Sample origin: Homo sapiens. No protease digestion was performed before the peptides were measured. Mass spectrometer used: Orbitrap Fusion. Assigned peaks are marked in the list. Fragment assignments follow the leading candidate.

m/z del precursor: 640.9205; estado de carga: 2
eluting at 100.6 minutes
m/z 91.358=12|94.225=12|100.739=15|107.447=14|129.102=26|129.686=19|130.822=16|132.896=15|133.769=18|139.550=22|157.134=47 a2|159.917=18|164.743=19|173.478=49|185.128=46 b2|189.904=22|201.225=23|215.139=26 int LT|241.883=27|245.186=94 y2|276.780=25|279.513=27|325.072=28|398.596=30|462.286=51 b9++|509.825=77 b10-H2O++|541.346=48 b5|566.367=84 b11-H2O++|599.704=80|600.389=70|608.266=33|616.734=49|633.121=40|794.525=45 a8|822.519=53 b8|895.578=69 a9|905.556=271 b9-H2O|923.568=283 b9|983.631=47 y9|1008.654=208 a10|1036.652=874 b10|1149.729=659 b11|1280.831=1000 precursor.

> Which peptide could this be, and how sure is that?
ALLSRPALTLLL
Est. probability: 0.99

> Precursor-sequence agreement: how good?
Expected m/z 640.9187; deviation +2.9 ppm.

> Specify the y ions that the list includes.
y2 and y9.